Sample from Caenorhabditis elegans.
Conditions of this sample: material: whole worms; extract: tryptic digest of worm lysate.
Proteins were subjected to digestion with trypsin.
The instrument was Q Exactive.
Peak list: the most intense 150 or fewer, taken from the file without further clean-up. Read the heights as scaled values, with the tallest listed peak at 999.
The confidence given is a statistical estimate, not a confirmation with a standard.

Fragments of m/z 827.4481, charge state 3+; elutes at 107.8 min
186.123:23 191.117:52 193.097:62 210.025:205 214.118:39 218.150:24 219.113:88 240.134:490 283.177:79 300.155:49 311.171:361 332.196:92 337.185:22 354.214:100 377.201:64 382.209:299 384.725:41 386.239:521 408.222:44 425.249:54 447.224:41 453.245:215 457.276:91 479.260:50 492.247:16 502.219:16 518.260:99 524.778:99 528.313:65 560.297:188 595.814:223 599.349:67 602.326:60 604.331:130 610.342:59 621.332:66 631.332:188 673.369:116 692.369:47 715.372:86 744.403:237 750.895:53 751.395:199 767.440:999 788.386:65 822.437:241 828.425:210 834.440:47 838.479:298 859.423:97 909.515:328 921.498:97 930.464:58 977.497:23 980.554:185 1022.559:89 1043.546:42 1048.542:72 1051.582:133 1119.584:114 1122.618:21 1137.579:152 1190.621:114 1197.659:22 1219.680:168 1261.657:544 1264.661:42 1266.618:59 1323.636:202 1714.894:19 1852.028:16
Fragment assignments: 191.117 a2; 214.118 int. AAA; 218.150 y2; 219.113 b2; 240.134 int. AAP; 300.155 int. IAD; 311.171 int. AAAP; 332.196 b3; 382.209 int. PAAAA; 386.239 y4; 447.224 int. FIAD; 453.245 int. PAAAAA; 457.276 y5; 479.260 int. PAAAAP; 518.260 b5; 524.778 b10 2+; 528.313 y6; 560.297 b11 2+; 595.814 b12 2+; 599.349 y7; 602.326 int. PSKFAA; 610.342 y15 2+; 631.332 b13 2+; 715.372 b15 2+; 750.895 b16 2+; 767.440 y9; 838.479 y10; 909.515 y11; 980.554 y12; 1048.542 b10; 1051.582 y13; 1119.584 b11; 1122.618 y14; 1190.621 b12; 1219.680 y15; 1261.657 b13
Plausible peptides:
* AFIADPSKFAAAAPAAAAAPAAAAPAAK, probability 0.98
Theoretical neutral mass: 2479.3223 Da
Share of listed intensity explained: 69%
Protein match: Large ribosomal subunit protein uL10 (rplp-0, Q93572)
Protein's organism: Caenorhabditis elegans
Measured neutral mass: 2479.322 Da